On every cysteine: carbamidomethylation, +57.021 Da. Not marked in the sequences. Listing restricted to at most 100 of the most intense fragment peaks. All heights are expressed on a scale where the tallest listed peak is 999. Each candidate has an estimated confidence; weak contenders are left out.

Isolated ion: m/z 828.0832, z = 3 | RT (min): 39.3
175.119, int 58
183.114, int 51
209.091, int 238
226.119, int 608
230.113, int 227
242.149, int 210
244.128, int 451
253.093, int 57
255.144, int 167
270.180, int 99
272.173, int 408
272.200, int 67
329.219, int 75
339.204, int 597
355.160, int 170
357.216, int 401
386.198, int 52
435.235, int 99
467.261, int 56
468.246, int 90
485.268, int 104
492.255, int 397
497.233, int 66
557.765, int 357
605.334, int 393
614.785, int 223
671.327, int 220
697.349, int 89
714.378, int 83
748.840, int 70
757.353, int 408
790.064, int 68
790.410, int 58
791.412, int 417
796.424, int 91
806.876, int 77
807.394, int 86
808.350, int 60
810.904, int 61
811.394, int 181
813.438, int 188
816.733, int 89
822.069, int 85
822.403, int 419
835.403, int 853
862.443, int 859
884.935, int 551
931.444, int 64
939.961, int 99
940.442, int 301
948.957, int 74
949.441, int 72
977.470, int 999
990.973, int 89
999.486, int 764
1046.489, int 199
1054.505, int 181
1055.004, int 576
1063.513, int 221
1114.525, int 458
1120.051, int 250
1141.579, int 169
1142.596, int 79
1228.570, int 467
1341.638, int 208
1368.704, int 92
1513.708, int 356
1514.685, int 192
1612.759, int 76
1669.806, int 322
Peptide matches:
#1 DKLQTQVGVGDINHDAGEIGYPR (confidence 99%)
Mods: none
Formula: C106H168N32O37
Error: +1.2 ppm
Backbone bonds with an ion: 19 of 22
Peak annotations: y1 at 175.12, b2-H2O at 226.12, int QT at 230.11, int LQ at 242.15, b2 at 244.13, int HD at 253.09, y2-NH3 at 255.14, y2 at 272.17, a3 at 329.22, b3-H2O at 339.20, b3 at 357.22, y3 at 435.24, b4-H2O at 467.26, b4-NH3 at 468.25, b4 at 485.27, y4 at 492.26, y10++ at 557.77, y5 at 605.33, y11++ at 614.79, y12++ at 671.33, b6-NH3 at 697.35, b6 at 714.38, y14-NH3++ at 748.84, y14++ at 757.35, y7 at 791.41, b7-NH3 at 796.42, y15++ at 806.88, b15++ at 810.90, b7 at 813.44, prec-H2O+++ at 822.07, prec-NH3+++ at 822.40, y16++ at 835.40, y8 at 862.44, y17++ at 884.94, y18-H2O++ at 939.96, y18-NH3++ at 940.44, y18++ at 948.96, y9 at 977.47, y19-NH3++ at 990.97, y19++ at 999.49, y20-H2O++ at 1054.51, y20-NH3++ at 1055.00, y20++ at 1063.51, y10 at 1114.53, y21++ at 1120.05, b11 at 1141.58, y11 at 1228.57, y12 at 1341.64, b13 at 1368.70, y14 at 1513.71, y15 at 1612.76, y16 at 1669.81

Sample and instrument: Experimental condition: organism: biofilm bacterial community (Sphingomonas, Caulobacter, Acidovorax); material: biofilm scraped from pool wall; setting: storage pool for radioactive materials in a nuclear facility. Enzyme: trypsin. The spectra were recorded on Q Exactive HF.